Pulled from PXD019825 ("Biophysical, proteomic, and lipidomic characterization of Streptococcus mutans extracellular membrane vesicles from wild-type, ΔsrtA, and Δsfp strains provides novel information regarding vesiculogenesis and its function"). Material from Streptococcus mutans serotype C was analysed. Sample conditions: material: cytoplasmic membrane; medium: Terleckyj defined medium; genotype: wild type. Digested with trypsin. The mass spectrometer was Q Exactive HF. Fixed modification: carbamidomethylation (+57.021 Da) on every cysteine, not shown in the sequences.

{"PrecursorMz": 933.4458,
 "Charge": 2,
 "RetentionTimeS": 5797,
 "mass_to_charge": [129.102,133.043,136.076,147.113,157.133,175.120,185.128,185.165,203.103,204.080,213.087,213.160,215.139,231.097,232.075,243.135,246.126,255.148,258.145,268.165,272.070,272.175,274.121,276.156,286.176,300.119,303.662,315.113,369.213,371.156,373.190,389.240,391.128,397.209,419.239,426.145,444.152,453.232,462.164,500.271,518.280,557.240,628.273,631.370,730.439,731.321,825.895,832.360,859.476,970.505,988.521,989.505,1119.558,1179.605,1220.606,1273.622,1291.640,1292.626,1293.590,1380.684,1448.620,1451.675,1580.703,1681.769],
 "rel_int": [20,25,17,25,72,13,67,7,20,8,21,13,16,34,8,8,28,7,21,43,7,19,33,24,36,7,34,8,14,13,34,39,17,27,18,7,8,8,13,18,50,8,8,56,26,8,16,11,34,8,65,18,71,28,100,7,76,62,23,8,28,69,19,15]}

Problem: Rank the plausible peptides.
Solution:
1. ALTECATMEEVLELEK, 99%

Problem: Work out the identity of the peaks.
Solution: 129.102 = y1-H2O; 133.043 = Imm-C(cam); 147.113 = y1; 157.133 = a2; 185.128 = b2; 185.165 = int(VL-CO); 203.103 = int(TE-CO); 204.080 = int(CA-CO); 213.087 = int(TE-H2O); 213.160 = int(VL); 215.139 = int(LT); 231.097 = int(TE); 232.075 = int(CA); 243.135 = int(LE); 258.145 = y2-H2O; 268.165 = b3-H2O; 276.156 = y2; 286.176 = b3; 389.240 = y3; 391.128 = int(TEC); 397.209 = b4-H2O; 462.164 = int(TECA); 500.271 = y4-H2O; 518.280 = y4; 557.240 = b5-H2O; 628.273 = b6-H2O; 631.370 = y5; 730.439 = y6; 859.476 = y7; 970.505 = y8-H2O; 988.521 = y8; 1119.558 = y9; 1220.606 = y10; 1273.622 = y11-H2O; 1291.640 = y11; 1451.675 = y12; 1580.703 = y13; 1681.769 = y14

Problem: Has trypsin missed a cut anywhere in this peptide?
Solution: Zero missed sites.

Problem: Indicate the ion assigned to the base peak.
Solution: m/z 1220.606, ion y10, the last 10 residues (TMEEVLELEK), charge 1+.

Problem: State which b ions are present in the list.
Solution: b2 and b3.